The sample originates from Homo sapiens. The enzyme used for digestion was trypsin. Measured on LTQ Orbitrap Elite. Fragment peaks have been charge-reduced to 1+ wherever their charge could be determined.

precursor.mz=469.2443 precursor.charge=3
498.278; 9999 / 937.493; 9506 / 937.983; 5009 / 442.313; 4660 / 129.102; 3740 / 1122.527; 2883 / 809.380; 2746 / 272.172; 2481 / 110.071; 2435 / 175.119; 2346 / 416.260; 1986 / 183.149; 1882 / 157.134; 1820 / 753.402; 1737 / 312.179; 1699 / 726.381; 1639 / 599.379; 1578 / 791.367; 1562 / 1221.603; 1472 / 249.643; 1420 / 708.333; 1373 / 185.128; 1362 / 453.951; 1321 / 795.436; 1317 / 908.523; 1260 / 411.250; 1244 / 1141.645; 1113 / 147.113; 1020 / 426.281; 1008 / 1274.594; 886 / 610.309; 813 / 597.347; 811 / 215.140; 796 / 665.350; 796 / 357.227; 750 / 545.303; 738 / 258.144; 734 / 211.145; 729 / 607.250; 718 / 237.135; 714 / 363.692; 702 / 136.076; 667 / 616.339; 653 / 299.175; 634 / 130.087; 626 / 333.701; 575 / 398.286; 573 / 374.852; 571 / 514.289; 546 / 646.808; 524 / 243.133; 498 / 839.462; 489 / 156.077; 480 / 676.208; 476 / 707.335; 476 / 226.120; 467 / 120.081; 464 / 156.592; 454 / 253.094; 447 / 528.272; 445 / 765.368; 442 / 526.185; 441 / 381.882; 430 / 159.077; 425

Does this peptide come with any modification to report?
None to report.

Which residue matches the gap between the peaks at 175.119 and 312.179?
The spacing of 137.060 matches histidine (H), whose residue mass is 137.059.

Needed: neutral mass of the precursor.
1404.711 Da; that is (m/z − 1.00728) times 3.

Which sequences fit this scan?
1. ALVHDGDTVSVHR, 0.99

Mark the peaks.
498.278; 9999 [y4] / 937.493; 9506 [unknown] / 937.983; 5009 [unknown] / 442.313; 4660 [unknown] / 129.102; 3740 [unknown] / 1122.527; 2883 [y10] / 809.380; 2746 [b8] / 272.172; 2481 [unknown] / 110.071; 2435 [immonium H] / 175.119; 2346 [y1] / 416.260; 1986 [unknown] / 183.149; 1882 [unknown] / 157.134; 1820 [a2] / 753.402; 1737 [unknown] / 312.179; 1699 [y2] / 726.381; 1639 [unknown] / 599.379; 1578 [unknown] / 791.367; 1562 [b8-H2O] / 1221.603; 1472 [y11] / 249.643; 1420 [y4++] / 708.333; 1373 [b7] / 185.128; 1362 [b2] / 453.951; 1321 [unknown] / 795.436; 1317 [unknown] / 908.523; 1260 [unknown] / 411.250; 1244 [y3] / 1141.645; 1113 [unknown] / 147.113; 1020 [unknown] / 426.281; 1008 [unknown] / 1274.594; 886 [unknown] / 610.309; 813 [unknown] / 597.347; 811 [y5] / 215.140; 796 [unknown] / 665.350; 796 [unknown] / 357.227; 750 [unknown] / 545.303; 738 [unknown] / 258.144; 734 [unknown] / 211.145; 729 [unknown] / 607.250; 718 [unknown] / 237.135; 714 [unknown] / 363.692; 702 [unknown] / 136.076; 667 [unknown] / 616.339; 653 [unknown] / 299.175; 634 [y5++] / 130.087; 626 [unknown] / 333.701; 575 [unknown] / 398.286; 573 [unknown] / 374.852; 571 [unknown] / 514.289; 546 [unknown] / 646.808; 524 [unknown] / 243.133; 498 [unknown] / 839.462; 489 [unknown] / 156.077; 480 [unknown] / 676.208; 476 [unknown] / 707.335; 476 [unknown] / 226.120; 467 [unknown] / 120.081; 464 [unknown] / 156.592; 454 [y2++] / 253.094; 447 [unknown] / 528.272; 445 [unknown] / 765.368; 442 [unknown] / 526.185; 441 [unknown] / 381.882; 430 [unknown] / 159.077; 425 [unknown]

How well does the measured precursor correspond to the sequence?
+0.1 ppm, based on a calculated m/z of 469.2443.